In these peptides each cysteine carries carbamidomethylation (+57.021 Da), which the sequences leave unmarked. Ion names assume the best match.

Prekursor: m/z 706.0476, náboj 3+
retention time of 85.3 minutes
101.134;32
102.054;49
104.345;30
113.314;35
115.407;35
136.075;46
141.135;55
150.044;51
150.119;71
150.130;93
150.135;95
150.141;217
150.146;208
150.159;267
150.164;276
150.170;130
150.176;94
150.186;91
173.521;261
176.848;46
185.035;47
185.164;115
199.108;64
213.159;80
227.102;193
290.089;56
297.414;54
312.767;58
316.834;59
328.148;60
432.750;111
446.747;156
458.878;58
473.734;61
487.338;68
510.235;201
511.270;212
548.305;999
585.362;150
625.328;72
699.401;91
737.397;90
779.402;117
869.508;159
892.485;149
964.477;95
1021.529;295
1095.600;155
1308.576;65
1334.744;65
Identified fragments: y5 585.362 | y6 +N 699.401 | y8 +GL 869.508 | y10 +PE 1095.600 | y10^2 548.305 | b5 625.328 | b7 +PG 779.402 | b8 +L 892.485 | b8^2 446.747 | b9 +E 1021.529 | b9^2 511.270 | y14-H2O^2 737.397 | PE-CO internal 199.108 | PE internal 227.102 | E immonium 102.054
ID: LERPEPGLEPEGLNPLLDK
Estimated probability: 0.90
Mods: none
Formula: C94H154N24O31
Monoisotopic mass: 2115.1212 Da
Intensity explained: 47%
Bonds covered: 7 of 18
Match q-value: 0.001
Protein match: Pulmonary surfactant-associated protein B (SFTPB, F7DYC4)
Precursor neutral mass: 2115.121 Da
Residues the ladder does not order: L1-E5, P6-G7, P10-E11, G12-L13, P15-K19

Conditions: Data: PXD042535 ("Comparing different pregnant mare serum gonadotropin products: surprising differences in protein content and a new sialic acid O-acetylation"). The sample is from Equus caballus. Sample details: material: pregnant mare serum gonadotropin product; product: company C. For digestion, trypsin was used. Mass spectrometer used: Q Exactive.